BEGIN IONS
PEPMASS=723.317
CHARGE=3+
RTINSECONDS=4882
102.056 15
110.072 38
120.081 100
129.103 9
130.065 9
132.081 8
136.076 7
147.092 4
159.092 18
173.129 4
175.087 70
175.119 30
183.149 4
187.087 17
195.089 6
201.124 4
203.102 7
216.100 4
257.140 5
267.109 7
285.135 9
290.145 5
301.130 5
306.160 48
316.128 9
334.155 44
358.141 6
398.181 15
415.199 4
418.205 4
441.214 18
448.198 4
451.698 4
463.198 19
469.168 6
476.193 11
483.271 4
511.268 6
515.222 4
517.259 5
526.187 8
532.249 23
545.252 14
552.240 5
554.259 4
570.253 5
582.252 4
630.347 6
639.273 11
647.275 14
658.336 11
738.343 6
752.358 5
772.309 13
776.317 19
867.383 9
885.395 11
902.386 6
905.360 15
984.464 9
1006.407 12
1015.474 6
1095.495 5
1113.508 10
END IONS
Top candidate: IPYHFPMEFTEEDNQDR
Estimated confidence: almost certain
Modifications: none; Source protein: Clusterin (CLU, A0ABI7ZKA1); Protein positions: 275-291; Stretches of unproven order: I1-H4, P6-E8
Peak assignments: {"immonium E": 102.06, "immonium H": 110.07, "immonium F": 120.08, "immonium Y": 136.08, "y(1)": 175.12, "a(2)": 183.15, "y(2)": 290.15, "internal-PME": 358.14, "internal-PYH": 398.18, "y(3)": 418.21, "internal-YHF": 448.20, "a(4)": 483.27, "b(4)": 511.27, "y(4)-NH3": 515.22, "y(4)": 532.25, "internal-PYHF": 545.25, "y(5)": 647.28, "b(5)": 658.34, "y(6)": 776.32, "y(7)": 905.36, "y(8)": 1006.41, "b(8)": 1015.47}

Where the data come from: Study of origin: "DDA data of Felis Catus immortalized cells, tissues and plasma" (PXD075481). Origin (species): Felis catus. Sample conditions: material: brain tissue; health: healthy. The proteins underwent trypsin digestion. Fragmentation: HCD; instrument: Q Exactive HF.